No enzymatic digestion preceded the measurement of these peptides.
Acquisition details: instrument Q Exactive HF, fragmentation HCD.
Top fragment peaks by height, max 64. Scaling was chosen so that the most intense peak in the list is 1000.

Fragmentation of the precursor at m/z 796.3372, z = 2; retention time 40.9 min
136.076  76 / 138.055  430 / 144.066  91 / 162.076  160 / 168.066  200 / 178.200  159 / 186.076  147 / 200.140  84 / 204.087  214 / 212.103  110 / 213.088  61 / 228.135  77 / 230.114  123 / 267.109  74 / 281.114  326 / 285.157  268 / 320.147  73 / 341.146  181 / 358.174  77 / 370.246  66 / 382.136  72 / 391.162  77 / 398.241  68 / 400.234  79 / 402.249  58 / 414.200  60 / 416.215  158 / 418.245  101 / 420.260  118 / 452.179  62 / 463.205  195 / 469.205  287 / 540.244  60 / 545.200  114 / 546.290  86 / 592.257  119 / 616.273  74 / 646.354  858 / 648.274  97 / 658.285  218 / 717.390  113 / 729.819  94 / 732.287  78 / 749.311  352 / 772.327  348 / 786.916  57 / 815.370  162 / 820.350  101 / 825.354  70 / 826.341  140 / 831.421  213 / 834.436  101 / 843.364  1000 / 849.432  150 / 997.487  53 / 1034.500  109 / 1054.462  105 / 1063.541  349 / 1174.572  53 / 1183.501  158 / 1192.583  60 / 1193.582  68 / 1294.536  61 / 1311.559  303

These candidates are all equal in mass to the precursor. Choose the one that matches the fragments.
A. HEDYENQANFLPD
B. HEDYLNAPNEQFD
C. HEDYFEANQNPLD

B.

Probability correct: 0.99
Assignments: immonium Y at 136.076, b2 at 267.109, y2 at 281.114, internal PNE at 341.146, b3 at 382.136, y3-H2O at 391.162, internal PNEQ at 469.205, b4 at 545.200, b10++ at 592.257, internal PNEQF at 616.273, b5 at 658.285, b12++ at 729.819, y6-NH3 at 732.287, y6 at 749.311, b6 at 772.327, a7 at 815.370, y7 at 820.350, b7-H2O at 825.354, b7-NH3 at 826.341, b7 at 843.364, b9 at 1054.462, b10 at 1183.501, b11-NH3 at 1294.536, b11 at 1311.559
Likely interfering peptide: GINIEPSYAVKTSPN, charge 2, m/z 795.41; its peaks: y2 at 230.114, b3 at 285.157, b4 at 398.241, y5 at 546.290, y10 at 1063.541, y11 at 1192.583